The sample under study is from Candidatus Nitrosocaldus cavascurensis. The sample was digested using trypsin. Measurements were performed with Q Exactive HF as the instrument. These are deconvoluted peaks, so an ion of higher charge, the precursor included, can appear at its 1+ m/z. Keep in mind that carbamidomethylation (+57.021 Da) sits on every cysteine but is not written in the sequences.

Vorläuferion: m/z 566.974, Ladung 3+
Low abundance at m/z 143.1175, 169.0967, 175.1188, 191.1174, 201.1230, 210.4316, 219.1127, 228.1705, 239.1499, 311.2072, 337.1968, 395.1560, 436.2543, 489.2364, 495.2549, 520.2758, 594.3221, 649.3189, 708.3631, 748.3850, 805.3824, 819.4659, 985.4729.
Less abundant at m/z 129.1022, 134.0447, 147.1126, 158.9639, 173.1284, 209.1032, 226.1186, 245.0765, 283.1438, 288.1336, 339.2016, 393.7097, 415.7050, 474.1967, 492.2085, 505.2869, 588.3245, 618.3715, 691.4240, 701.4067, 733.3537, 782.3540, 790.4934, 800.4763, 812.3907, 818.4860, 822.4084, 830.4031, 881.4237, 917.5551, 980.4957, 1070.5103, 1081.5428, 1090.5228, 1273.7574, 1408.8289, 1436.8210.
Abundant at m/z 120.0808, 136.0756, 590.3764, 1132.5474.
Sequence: HAKPAITVVKLDYED [0.99]
Bond coverage: 10 of 14
From protein: YNCE-like beta-propeller domain-containing protein (NCAV_0415, A0A2K5APS5)
Location: 603-617
Protein's organism: Candidatus Nitrosocaldus
Observed mass: 1697.900 Da
Specificity: one end was not made by the enzyme
Peak assignments: y1 134.0447; Y immonium 136.0756; b2 209.1032; y2-H2O 245.0765; b3 337.1968; b5 505.2869; internal KLDY 520.2758; a6 590.3764; b6 618.3715; b7-H2O 701.4067; y6 782.3540; a8 790.4934; b8-H2O 800.4763; b8 818.4860; y7 881.4237; b9 917.5551; y8 980.4957; y9 1081.5428; b12 1273.7574; a13 1408.8289; b13 1436.8210